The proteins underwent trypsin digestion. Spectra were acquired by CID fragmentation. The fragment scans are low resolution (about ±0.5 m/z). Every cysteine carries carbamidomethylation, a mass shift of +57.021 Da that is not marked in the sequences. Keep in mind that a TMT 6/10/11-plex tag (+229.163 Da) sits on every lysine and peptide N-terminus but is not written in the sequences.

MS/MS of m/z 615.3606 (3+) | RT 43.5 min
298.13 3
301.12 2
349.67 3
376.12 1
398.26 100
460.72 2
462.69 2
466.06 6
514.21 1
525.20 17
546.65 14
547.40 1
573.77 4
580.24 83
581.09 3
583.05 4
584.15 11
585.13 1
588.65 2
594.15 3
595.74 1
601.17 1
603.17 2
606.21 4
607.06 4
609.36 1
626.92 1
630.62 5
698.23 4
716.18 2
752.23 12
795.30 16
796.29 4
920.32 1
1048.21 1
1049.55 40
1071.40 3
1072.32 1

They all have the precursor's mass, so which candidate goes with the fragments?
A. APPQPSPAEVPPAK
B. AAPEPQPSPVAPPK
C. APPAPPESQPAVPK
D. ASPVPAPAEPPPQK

D, peptide ASPVPAPAEPPPQK. Counting the matched b and y ions gives 3 for A, 4 for B, 3 for C and 14 for D.

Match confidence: 99%
Annotated peaks: y4 at 698.23 | y4^2 at 349.67 | y5 at 795.30 | y5^2 at 398.26 | y8^2 at 546.65 | y10^2 at 630.62 | b4 at 584.15 | b6 at 752.23 | b8^2 at 460.72 | b9 at 1049.55 | b9^2 at 525.20 | b4 13C at 585.13 | y5 13C at 796.29